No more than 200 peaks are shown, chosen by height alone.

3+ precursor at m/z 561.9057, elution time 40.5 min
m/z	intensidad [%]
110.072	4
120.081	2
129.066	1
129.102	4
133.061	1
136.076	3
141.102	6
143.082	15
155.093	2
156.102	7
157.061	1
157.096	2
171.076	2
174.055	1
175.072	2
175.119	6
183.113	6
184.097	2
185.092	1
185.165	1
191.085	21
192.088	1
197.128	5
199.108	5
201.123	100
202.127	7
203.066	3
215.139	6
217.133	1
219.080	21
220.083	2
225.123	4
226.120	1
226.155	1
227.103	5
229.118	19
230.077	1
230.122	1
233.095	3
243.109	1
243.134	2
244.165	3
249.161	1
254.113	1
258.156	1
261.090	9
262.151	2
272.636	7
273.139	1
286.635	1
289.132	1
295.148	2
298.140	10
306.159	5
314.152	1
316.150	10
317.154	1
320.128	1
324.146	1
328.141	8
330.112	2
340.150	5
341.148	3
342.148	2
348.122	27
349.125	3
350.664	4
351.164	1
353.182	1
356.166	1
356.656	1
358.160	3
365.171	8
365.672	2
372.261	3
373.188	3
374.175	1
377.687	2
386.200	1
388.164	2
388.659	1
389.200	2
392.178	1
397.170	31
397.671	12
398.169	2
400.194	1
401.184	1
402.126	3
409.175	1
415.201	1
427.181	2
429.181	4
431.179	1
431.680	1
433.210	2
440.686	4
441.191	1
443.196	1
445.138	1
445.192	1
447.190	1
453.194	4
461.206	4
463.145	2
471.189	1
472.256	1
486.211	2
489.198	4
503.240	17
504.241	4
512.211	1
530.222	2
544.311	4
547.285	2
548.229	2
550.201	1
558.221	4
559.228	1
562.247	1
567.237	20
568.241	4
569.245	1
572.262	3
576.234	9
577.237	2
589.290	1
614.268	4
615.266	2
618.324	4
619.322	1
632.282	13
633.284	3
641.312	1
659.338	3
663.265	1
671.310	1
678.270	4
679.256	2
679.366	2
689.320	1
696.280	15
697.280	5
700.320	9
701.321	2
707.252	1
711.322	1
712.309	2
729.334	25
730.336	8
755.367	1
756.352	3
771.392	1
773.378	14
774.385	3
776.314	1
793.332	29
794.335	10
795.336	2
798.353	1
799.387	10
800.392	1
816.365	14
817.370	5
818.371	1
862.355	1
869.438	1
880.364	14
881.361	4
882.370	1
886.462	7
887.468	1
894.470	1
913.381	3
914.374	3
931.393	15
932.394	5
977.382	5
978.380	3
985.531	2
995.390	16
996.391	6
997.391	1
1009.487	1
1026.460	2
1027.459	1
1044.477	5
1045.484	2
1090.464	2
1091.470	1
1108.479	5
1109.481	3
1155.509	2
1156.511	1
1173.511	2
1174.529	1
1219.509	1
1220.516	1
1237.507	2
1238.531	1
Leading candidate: DISMEIDSPENM[Oxidation]MR (high) / DISMEIDSPENMM[Oxidation]R (very low)
These differ only in where the modification sits.
Intensity explained: 72%
Peaks accounted for for the leading candidate:
- y1, 175.12
- y2, 306.16
- y3, 453.19
- y3++, 227.10
- y4, 567.24
- y5, 696.28
- y6, 793.33
- y6++, 397.17
- y7, 880.36
- y7++, 440.69
- y8, 995.39
- y9, 1108.48
- y10, 1237.51
- b2, 229.12
- b3, 316.15
- b4, 447.19
- b5, 576.23
- b6, 689.32
- y2-NH3, 289.13
- y4-CH4SO, 503.24
- y5-CH4SO, 632.28
- y5-H2O, 678.27
- y5-NH3, 679.26
- y6-CH4SO, 729.33
- y6-CH4SO++, 365.17
- y6-H2O++, 388.16
- y6-NH3++, 388.66
- y7-CH4SO, 816.37
- y7-H2O, 862.36
- y7-H2O++, 431.68
- y8-CH4SO, 931.39
- y8-H2O, 977.38
- y8-H2O++, 489.20
- y9-CH4SO, 1044.48
- y9-H2O, 1090.46
- y10-H2O, 1219.51
- b3-H2O, 298.14
- b4-H2O, 429.18
- b5-H2O, 558.22
- b6-H2O, 671.31
- a2, 201.12
- SP-CO internal, 157.10
- DS-CO internal, 175.07
- SP internal, 185.09
- SM-CO internal, 191.09
- DS internal, 203.07
- EI-CO internal, 215.14
- SM internal, 219.08
- EI-H2O internal, 225.12
- ME-CO internal, 233.10
- EI internal, 243.13
- ME internal, 261.09
- SME-H2O internal, 330.11
- EID-H2O internal, 340.15
- PEN internal, 341.15
- SME internal, 348.12
- MEI-H2O internal, 356.17
- EID internal, 358.16
- MEI internal, 374.18
- EIDS internal, 445.19
- ISME internal, 461.21
- SM-CO internal 13C, 192.09
- a2 13C, 202.13
- SM internal 13C, 220.08
- b2 13C, 230.12
- b3 13C, 317.15
- SME internal 13C, 349.13
- y6-CH4SO++ 13C, 365.67
- y6++ 13C, 397.67
- y6++ 13C2, 398.17
- y7++ 13C, 441.19
- y4-CH4SO 13C, 504.24
- b5-H2O 13C, 559.23
- y4 13C, 568.24
- y4 13C2, 569.25
- b5 13C, 577.24
- y5-CH4SO 13C, 633.28
- y5 13C, 697.28
- y6-CH4SO 13C, 730.34
- y6 13C, 794.34
- y6 13C2, 795.34
- y7-CH4SO 13C, 817.37
- y7-CH4SO 13C2, 818.37
- y7 13C, 881.36
- y7 13C2, 882.37
- y8-CH4SO 13C, 932.39
- y8-H2O 13C, 978.38
- y8 13C, 996.39
- y8 13C2, 997.39
- y9-CH4SO 13C, 1045.48
- y9-H2O 13C, 1091.47
- y9 13C, 1109.48
- y10-H2O 13C, 1220.52

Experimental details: Species of origin: Homo sapiens. Digested with trypsin. The spectra were recorded with HCD fragmentation.